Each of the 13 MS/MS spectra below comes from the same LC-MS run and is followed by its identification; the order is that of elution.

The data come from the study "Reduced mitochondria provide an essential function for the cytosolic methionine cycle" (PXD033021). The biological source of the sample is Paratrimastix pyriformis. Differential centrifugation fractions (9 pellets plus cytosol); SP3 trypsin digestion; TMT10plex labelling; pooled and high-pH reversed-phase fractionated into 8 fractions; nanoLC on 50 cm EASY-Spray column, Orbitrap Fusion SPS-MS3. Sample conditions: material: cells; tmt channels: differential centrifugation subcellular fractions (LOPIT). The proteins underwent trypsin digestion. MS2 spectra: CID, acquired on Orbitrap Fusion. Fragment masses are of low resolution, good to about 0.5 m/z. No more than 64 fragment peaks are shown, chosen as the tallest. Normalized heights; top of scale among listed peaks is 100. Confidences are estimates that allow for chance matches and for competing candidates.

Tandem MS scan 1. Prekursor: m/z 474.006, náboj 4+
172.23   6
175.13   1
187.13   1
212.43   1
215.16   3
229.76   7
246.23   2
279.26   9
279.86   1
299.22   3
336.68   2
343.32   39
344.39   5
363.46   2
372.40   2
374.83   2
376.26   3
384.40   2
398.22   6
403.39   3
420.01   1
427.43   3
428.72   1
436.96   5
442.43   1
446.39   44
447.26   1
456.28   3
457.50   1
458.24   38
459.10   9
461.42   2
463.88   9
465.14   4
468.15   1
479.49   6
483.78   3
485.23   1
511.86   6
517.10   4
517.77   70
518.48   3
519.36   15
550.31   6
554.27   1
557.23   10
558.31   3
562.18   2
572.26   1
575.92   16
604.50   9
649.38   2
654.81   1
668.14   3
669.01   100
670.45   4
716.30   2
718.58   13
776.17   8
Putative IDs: {"(+229.16)-FMAHHLALGEVDPAR": 0.99}
Bond coverage: 7 of 14
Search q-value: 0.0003
Observed mass: 1891.995 Da
Stretches of unproven order: F1-L6, P13-R15
Peaks accounted for:
669.01,b10^2
517.77,b12^3
446.39,b10^3
343.32,y3
458.24,y4
575.92,b8^2
519.36,b7^2
718.58,b11^2
557.23,y5
279.26,y5^2
459.10,y4+i
604.50,b9^2
776.17,b12^2
172.23,y3^2
558.31,y5+i
483.78,b6^2
372.40,y7^2

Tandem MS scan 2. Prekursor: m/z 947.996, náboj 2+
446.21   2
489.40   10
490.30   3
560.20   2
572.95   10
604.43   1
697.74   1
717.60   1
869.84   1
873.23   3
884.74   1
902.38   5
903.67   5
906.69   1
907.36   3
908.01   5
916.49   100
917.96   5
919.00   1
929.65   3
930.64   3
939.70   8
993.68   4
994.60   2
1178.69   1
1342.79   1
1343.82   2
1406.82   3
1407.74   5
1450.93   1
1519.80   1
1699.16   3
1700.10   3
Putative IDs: {"(+229.16)-SENLNDM(+15.99)ELDLK(+229.16)": 0.90}
Bond coverage: 5 of 11
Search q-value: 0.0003
Observed mass: 1893.977 Da
Stretches of unproven order: S1-D6, M7-E8
Peaks accounted for:
489.40,y2
902.38,b6
993.68,y6
490.30,y2+i
1406.82,b10
994.60,y6+i
717.60,y4
1519.80,b11
604.43,y3

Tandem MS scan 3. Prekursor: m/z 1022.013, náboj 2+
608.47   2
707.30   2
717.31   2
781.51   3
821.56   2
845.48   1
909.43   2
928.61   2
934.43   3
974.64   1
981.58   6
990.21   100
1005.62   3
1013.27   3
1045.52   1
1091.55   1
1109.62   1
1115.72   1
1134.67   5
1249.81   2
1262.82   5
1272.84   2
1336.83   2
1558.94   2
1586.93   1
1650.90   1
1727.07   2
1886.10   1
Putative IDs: {"(+229.16)-YTNVNLAEQPFM(+15.99)SQR": 0.99}
Bond coverage: 6 of 14
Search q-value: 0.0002
Observed mass: 2042.011 Da
Stretches of unproven order: Y1-N3, V4-N5, P10-R15
Peaks accounted for:
1262.82,b9
1134.67,b8
781.51,y6
1013.27,prec-H2O^2
934.43,b6
1005.62,b7
909.43,y7
608.47,b3
821.56,b5
1091.55,y9-H2O

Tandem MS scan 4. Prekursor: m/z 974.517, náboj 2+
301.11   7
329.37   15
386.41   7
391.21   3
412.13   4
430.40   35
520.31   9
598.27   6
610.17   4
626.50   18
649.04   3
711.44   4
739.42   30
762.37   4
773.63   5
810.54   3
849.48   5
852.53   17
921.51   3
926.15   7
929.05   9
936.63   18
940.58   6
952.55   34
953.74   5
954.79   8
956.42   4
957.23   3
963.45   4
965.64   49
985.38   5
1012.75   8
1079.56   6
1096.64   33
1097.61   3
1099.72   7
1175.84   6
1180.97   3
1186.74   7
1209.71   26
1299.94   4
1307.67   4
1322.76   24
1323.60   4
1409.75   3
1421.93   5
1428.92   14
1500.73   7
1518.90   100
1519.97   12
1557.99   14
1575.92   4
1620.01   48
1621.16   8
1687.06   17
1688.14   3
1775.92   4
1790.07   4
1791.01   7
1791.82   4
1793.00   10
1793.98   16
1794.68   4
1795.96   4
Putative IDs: {"(+229.16)-VTPVLLC(+57.02)SSLEEESR": 0.99}
Bond coverage: 13 of 14
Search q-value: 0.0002
Observed mass: 1947.019 Da
Stretches of unproven order: S14-R15
Peaks accounted for:
1518.90,y13
965.64,prec-H2O^2
1620.01,y14
430.40,b2
1096.64,y9
1209.71,y10
1322.76,y11
626.50,b4
936.63,y8
1687.06,b13
852.53,b6
329.37,b1
1428.92,b11
1557.99,b12
1519.97,y13+i
520.31,y4
1012.75,b7
1621.16,y14+i
1099.72,b8
1186.74,b9
1079.56,y9-NH3
1421.93,y12
849.48,y7
711.44,y12^2
1299.94,b10
762.37,y6
1323.60,y11+i
1688.14,b13+i
391.21,y3
810.54,y14^2
1097.61,y9+i

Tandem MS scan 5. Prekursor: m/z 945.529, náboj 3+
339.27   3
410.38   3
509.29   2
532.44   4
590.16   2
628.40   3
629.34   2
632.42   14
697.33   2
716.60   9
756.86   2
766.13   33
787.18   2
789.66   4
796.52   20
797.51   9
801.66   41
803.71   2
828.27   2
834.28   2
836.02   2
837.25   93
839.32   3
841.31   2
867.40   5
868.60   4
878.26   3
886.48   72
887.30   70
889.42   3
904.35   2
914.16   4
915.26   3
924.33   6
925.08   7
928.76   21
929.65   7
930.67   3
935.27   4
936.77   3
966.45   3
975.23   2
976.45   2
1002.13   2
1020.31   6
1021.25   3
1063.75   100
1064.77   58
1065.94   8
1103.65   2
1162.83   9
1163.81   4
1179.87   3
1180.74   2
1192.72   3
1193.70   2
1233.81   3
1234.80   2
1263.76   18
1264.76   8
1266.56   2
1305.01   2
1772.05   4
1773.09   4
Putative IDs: {"(+229.16)-AASQTTFQQAPAVAAVPVAPAPSGVLR": 0.99}
Bond coverage: 11 of 26
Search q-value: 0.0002
Observed mass: 2833.565 Da
Stretches of unproven order: A1-T6, F7-Q9, P11-A12, V18-A19, P20-A21, P22-R27
Peaks accounted for:
1063.75,y11
837.25,b15^2
886.48,b16^2 or y19^2
1064.77,y11+i
801.66,b14^2
766.13,b13^2
796.52,y8
1263.76,b10
632.42,b10^2
1162.83,y12
716.60,b12^2
797.51,y8+i
1264.76,b10+i
1020.31,b19^2
1773.09,b16+i
1772.05,b16
1163.81,y12+i
532.44,y11^2
789.66,b6
935.27,b17^2
1233.81,y13
1192.72,b9
1179.87,y24-H2O^2
628.40,y6
1234.80,y13+i
1305.01,y14
1193.70,b9+i

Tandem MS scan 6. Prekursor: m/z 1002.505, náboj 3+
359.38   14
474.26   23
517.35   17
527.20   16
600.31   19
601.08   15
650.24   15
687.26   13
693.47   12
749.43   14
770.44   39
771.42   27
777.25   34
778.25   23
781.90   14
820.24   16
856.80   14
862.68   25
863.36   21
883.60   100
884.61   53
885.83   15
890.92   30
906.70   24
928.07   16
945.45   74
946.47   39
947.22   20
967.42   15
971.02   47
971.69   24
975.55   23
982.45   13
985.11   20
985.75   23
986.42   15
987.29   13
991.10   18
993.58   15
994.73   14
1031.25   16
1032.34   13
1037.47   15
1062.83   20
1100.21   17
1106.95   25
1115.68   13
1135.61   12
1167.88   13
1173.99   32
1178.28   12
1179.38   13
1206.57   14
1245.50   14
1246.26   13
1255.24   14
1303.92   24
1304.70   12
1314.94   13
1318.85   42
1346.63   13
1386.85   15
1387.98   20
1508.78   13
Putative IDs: {"(+229.16)-GDVVGLLPNFQQSAGSGGM(+15.99)PAPYSASPR": 0.90}
Bond coverage: 10 of 27
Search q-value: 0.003
Observed mass: 3004.493 Da
Stretches of unproven order: G1-V4, G5-L6, P8-Q12, S13-G15, G17-M19, P20-A21, P22-Y23, S24-A25, S26-R28
Peaks accounted for:
883.60,b7
945.45,y9
884.61,b7+i
946.47,y9+i
770.44,b6
777.25,y7
600.31,b4
517.35,y5
1031.25,b19^2
856.80,b15^2
359.38,y3
1245.50,b23^2
1206.57,y12
1508.78,y16

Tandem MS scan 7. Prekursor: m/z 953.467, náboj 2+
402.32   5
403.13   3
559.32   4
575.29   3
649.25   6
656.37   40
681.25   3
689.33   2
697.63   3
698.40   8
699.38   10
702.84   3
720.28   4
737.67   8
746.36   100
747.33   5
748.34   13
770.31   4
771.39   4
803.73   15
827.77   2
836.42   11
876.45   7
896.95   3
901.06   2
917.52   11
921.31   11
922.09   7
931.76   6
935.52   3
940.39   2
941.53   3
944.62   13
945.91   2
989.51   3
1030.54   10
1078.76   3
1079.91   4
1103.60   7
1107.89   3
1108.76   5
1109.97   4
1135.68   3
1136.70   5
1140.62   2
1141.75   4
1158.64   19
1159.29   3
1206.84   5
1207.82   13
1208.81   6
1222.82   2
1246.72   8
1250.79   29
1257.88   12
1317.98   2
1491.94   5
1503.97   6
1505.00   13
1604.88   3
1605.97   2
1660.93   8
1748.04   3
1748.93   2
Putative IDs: {"(+42.01)-AWDPHVQLNFPPTDAR": 0.99}
Bond coverage: 9 of 15
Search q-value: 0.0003
Observed mass: 1904.919 Da
Stretches of unproven order: A1-D3, P4-H5, P12-D14, A15-R16
Peaks accounted for:
746.36,y13^2
656.37,y6
1250.79,b10
1158.64,y10
803.73,y7 or y14^2
944.62,prec-H2O^2
748.34,b6
1257.88,y11
917.52,y8
1030.54,y9
1660.93,b14
1103.60,b9
876.45,b7
649.25,b5
1491.94,y13
1141.75,y10-NH3
720.28,a6
559.32,y5
989.51,b8
1140.62,y10-H2O

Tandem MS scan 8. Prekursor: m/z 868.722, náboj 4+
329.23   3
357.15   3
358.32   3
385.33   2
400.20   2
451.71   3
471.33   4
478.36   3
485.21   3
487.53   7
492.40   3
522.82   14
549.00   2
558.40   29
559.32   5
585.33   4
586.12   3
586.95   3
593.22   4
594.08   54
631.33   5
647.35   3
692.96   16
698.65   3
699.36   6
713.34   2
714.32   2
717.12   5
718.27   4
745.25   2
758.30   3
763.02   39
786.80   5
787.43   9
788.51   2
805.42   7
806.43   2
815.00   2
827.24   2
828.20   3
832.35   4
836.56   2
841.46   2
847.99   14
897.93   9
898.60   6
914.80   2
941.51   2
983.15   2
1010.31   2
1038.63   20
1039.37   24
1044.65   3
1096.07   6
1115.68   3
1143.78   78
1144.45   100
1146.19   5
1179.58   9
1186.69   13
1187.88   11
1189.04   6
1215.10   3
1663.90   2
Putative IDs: {"(+229.16)-QLC(+57.02)SSPAAAAPLPALPADAPASFRPGPLETLR": 0.90}
Bond coverage: 10 of 31
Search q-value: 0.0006
Observed mass: 3470.859 Da
Stretches of unproven order: C3-S5, P6-A8, P11-L12, P13-L15, P16-S22, R24-R32
Peaks accounted for:
1144.45,b22^2
1143.78,y22^2
763.02,y22^3
558.40,b9^2
1039.37,y31^3
1038.63,y9
692.96,y20^3
522.82,b8^2
1186.69,b10
1187.88,b10+i
1179.58,y23^2
897.93,y17^2
787.43,b5-H2O
805.42,b5
471.33,b2
1115.68,b9
1044.65,b8
788.51,b5-H2O+i
806.43,b5+i

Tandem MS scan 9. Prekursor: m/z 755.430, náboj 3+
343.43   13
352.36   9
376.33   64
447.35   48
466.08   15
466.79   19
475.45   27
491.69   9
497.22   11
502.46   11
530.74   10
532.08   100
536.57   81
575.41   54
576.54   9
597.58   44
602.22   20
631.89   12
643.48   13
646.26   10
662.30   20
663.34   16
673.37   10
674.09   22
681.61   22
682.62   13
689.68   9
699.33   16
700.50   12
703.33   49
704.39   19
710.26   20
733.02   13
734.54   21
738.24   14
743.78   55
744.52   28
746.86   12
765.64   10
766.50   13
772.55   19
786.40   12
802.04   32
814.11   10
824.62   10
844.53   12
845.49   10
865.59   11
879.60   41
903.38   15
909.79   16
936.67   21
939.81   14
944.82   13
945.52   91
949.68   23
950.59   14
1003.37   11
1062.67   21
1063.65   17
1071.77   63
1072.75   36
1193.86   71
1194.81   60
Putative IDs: {"(+229.16)-GEALVSYLMPASIQQAK(+229.16)": 0.99}
Bond coverage: 8 of 16
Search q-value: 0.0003
Observed mass: 2263.268 Da
Stretches of unproven order: G1-Y7, P10-A11, S12-I13
Peaks accounted for:
532.08,b8^2
536.57,y8^2
376.33,y1
1071.77,y8
575.41,y3
703.33,y4
447.35,y2
597.58,b9^2
1072.75,y8+i
949.68,b7
681.61,b11^2
1062.67,b8
602.22,y9^2
704.39,y4+i
772.55,b13-H2O^2
1063.65,b8+i
909.79,b15^2
950.59,b7+i
576.54,y3+i
352.36,y4^2

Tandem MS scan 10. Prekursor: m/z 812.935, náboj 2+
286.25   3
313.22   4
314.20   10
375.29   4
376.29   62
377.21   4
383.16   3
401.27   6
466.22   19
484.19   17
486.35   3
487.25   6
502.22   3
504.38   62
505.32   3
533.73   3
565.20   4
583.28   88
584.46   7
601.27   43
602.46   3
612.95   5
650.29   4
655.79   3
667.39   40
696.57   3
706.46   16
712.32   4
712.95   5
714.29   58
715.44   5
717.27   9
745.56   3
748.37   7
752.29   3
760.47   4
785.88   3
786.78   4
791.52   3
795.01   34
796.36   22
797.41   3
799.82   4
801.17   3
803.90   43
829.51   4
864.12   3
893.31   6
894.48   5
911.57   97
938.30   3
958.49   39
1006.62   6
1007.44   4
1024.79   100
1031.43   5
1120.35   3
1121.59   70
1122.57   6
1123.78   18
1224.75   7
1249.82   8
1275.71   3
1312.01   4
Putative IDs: {"(+42.01)-SALSTVLDEYQK(+229.16)": 0.99}
Bond coverage: 10 of 11
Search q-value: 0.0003
Observed mass: 1623.855 Da
Stretches of unproven order: S1-A2
Peaks accounted for:
1024.79,y6
911.57,y5
583.28,b6-H2O
1121.59,b10
504.38,y2
376.29,y1
714.29,b7
803.90,prec-H2O^2
601.27,b6
667.39,y3
958.49,b9
796.36,y4
1123.78,y7
484.19,b5-H2O
314.20,b3
1249.82,b11
584.46,b6-H2O+i
1224.75,y8
487.25,y2-NH3
1006.62,y6-H2O
1122.57,b10+i
401.27,b4
612.95,y8^2
712.95,y10^2
715.44,b7+i
377.21,y1+i
1007.44,y6-H2O+i
829.51,b8
486.35,y2-H2O
286.25,a3
502.22,b5
797.41,y4+i
383.16,b4-H2O
602.46,b6+i
505.32,y2+i
696.57,b7-H2O

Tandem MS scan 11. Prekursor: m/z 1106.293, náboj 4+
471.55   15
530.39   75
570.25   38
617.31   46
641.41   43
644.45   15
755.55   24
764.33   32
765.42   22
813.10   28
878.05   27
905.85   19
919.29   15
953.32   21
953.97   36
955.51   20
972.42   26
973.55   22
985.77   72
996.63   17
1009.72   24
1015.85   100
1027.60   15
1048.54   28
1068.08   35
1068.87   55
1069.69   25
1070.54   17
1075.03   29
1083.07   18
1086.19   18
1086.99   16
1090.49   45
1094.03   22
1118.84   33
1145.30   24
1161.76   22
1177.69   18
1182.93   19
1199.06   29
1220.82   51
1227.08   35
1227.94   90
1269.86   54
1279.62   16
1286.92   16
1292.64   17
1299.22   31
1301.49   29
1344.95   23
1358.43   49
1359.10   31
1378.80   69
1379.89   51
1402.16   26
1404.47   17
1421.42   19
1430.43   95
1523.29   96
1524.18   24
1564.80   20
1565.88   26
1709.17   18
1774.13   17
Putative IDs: {"(+229.16)-QLVANGC(+57.02)M(+15.99)C(+57.02)VGEGSNM(+15.99)GC(+57.02)TPEAIEVLQHAGLLFSPGK(+229.16)": 0.99}
Bond coverage: 17 of 36
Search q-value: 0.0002
Observed mass: 4421.143 Da
Stretches of unproven order: Q1-L2, G6-C7, M8-C9, G13-S14, N15-M16, P20-L32, P35-K37
Peaks accounted for:
1015.85,y27^3
530.39,y3
1378.80,b10
1379.89,b10+i
617.31,y4
641.41,b4
570.25,b3
1227.08,y21^2
1068.08,y18^2
1118.84,y19^2 or y9
764.33,y5
1199.06,y20^2
1048.54,y28^3
972.42,b7
755.55,b5
1094.03,b18^2
955.51,b7-NH3 or y16^2
1564.80,b12
905.85,y23^3
996.63,y26^3
1279.62,b9
471.55,b2

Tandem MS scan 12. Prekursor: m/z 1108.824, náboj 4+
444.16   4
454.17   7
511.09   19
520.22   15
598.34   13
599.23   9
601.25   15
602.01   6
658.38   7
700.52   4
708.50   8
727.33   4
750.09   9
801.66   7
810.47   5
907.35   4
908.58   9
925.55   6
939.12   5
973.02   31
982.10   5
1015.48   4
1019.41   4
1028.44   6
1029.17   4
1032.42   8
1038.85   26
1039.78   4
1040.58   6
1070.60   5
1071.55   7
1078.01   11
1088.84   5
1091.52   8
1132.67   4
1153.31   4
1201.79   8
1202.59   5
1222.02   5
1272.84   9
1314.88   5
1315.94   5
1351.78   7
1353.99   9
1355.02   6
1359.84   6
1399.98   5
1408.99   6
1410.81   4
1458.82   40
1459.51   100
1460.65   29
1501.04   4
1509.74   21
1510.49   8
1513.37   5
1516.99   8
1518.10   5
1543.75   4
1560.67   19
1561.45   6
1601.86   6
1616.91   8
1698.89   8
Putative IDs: {"(+229.16)-LSPAPETIYITTPIYYC(+57.02)NDEPHIGHVYTTLLADVVAR": 0.90}
Bond coverage: 8 of 36
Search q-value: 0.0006
Observed mass: 4431.267 Da
Stretches of unproven order: L1-A4, P5-T7, P13-I14, Y15-R37
Peaks accounted for:
1458.82,y25^2
973.02,y25^3
1038.85,b8
1509.74,y26^2
520.22,b8^2
598.34,b4
1078.01,y28^3
1353.99,y23^2
908.58,b7-NH3
708.50,b11^2
1516.99,b12
1201.79,b9
925.55,b7
1314.88,b10
1315.94,b10+i
1518.10,b12+i
1039.78,b8+i

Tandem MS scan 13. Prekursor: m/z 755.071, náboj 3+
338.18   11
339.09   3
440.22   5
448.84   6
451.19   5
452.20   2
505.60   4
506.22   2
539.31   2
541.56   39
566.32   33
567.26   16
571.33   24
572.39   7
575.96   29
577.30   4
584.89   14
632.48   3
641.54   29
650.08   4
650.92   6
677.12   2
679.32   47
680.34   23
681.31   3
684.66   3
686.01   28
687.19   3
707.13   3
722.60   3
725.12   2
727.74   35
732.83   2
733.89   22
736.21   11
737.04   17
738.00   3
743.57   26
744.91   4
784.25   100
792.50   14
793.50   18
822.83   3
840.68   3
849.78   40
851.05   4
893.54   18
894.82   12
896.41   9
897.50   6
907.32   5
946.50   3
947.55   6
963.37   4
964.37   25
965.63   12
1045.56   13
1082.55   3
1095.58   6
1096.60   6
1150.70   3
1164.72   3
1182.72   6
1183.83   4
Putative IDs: {"(+229.16)-GNGLPDINASMATLIDIYR": 0.99}
Bond coverage: 10 of 18
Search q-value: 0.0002
Observed mass: 2262.191 Da
Stretches of unproven order: G1-L4, P5-I7, N8-A9, M11-A12, Y18-R19
Peaks accounted for:
784.25,b14-H2O^2
679.32,y5
849.78,b15^2
541.56,b9^2
566.32,y4
641.54,b11-H2O^2
575.96,b10-H2O^2
686.01,b12^2
571.33,b4
680.34,y5+i
893.54,y7
567.26,y4+i
584.89,b10^2
792.50,y6
736.21,b13^2
338.18,y2
896.41,b7
572.39,b4+i
1095.58,y9
897.50,b7+i
947.55,y8-NH3
1182.72,y10
451.19,y3
440.22,b3-H2O
1183.83,y10+i
946.50,y8-H2O